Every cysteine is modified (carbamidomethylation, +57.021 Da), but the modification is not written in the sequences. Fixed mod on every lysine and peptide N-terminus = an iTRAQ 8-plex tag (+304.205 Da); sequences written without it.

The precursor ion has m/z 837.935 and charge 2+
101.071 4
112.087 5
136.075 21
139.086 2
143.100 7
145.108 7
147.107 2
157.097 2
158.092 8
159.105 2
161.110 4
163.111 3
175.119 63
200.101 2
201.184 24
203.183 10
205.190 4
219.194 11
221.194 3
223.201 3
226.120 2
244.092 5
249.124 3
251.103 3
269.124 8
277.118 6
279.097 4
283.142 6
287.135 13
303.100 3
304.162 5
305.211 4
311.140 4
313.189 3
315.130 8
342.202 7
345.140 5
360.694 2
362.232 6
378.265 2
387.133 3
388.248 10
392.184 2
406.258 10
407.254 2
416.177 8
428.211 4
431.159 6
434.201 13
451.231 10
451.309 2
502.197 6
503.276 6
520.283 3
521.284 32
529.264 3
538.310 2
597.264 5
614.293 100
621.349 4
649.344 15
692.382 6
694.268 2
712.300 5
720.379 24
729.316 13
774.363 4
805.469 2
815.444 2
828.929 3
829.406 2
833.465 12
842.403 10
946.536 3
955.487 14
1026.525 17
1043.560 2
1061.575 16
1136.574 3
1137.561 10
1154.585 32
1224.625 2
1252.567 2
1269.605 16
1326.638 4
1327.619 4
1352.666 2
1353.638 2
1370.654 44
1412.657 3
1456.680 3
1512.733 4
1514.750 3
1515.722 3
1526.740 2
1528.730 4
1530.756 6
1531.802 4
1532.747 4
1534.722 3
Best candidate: TDQALLDYFER, high, 99%
PTMs: only the fixed ones | Bonds covered: 10 of 10 | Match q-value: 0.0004 | Protein: CSC1/OSCA1-like N-terminal transmembrane domain-containing protein (PTTT1_LOCUS23289, A0A8J9SW76)
Peak annotations: 101.071: imm(Q) | 112.087: imm(R-NH3) | 136.075: imm(Y) | 158.092: y1-NH3 | 175.119: y1 | 200.101: QA internal | 244.092: DQ internal | 249.124: FE-CO internal | 251.103: DY-CO internal | 277.118: FE internal | 279.097: DY internal | 283.142: YF-CO internal | 287.135: y2-NH3 | 304.162: y2 | 305.211: whole tag | 311.140: YF internal | 313.189: QAL internal | 315.130: DQA internal | 342.202: LLD internal | 378.265: a1 | 406.258: b1 | 428.211: DQAL internal | 434.201: y3-NH3 | 451.231: y3 | 503.276: b2-H2O | 521.284: b2 | 597.264: y4-NH3 | 614.293: y4 | 621.349: a3 | 649.344: b3 | 692.382: a4 | 712.300: y5-NH3 | 720.379: b4 | 729.316: y5 | 805.469: a5 | 815.444: b5-H2O | 828.929: precursor-H2O^2 | 829.406: precursor-NH3^2 | 833.465: b5 | 842.403: y6 | 946.536: b6 | 955.487: y7 | 1026.525: y8 | 1043.560: b7-H2O | 1061.575: b7 | 1136.574: y9-H2O | 1137.561: y9-NH3 | 1154.585: y9 | 1224.625: b8 | 1252.567: y10-NH3 | 1269.605: y10

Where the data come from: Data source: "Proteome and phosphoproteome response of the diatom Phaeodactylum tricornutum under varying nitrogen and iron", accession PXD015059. Sample source (organism): Phaeodactylum tricornutum. The sample: material: cells. The proteins were cleaved with trypsin. Spectrometer: LTQ Orbitrap Velos.